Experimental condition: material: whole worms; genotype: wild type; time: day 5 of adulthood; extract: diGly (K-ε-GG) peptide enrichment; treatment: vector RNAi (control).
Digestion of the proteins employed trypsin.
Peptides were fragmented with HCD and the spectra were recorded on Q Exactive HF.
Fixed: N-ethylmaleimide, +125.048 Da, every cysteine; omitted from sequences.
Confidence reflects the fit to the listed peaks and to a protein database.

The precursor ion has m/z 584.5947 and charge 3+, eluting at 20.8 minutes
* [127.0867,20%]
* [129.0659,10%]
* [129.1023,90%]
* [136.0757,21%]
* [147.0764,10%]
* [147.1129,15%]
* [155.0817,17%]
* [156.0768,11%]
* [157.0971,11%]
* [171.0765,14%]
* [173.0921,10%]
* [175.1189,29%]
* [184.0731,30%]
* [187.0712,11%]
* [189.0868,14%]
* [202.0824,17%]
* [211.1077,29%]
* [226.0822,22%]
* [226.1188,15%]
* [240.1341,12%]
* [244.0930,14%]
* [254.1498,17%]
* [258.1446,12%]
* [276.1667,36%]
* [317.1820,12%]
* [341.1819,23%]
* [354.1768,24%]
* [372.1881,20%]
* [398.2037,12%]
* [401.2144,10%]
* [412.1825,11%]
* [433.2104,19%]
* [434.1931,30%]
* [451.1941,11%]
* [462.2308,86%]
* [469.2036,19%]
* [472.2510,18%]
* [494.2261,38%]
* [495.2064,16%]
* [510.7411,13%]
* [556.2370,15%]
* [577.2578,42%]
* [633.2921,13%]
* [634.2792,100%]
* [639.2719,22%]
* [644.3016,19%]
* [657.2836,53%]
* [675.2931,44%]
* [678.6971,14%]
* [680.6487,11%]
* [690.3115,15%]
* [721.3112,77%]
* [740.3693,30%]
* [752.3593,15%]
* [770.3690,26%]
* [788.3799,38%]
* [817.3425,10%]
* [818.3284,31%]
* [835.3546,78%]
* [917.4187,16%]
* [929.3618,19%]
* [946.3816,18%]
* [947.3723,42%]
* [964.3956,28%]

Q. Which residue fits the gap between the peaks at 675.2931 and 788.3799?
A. Between the peaks lies a gap of 113.0868, matching leucine or isoleucine (L/I), for which the residue mass is 113.0841.

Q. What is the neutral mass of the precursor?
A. Result 1750.762 Da; calc: (m/z − 1.00728) × 3.

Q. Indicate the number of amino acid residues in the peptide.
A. Its length is 15 residues.

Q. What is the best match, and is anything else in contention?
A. EK(+114.04)SDTIENSGDGETR
Match confidence: high, 99%

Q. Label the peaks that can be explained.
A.
y1	175.12
y2	276.17
y4	462.23
y5	577.26
y6	634.28
y7	721.31
y8	835.35
y9	964.40
b2	372.19
b5	675.29
b6	788.38
b7	917.42
y8-H2O	817.34
y8-NH3	818.33
y9-H2O	946.38
y9-NH3	947.37
b2-H2O	354.18
b4-H2O	556.24
b5-H2O	657.28
b6-H2O	770.37
NS-H2O internal	184.07
GE internal	187.07
NS internal	202.08
EN-H2O internal	226.08
EN internal	244.09

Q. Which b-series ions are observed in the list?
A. b2, b5, b6 and b7.

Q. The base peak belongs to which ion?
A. m/z 634.2792 is y6: the last 6 residues (GDGETR), charge 1+.

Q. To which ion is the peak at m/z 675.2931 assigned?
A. The peak at m/z 675.2931 is b5: the first 5 residues (EKSDT), charge 1+.

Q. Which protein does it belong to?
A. CSD domain-containing protein (cey-4, G5EDV3), residues 214 to 228.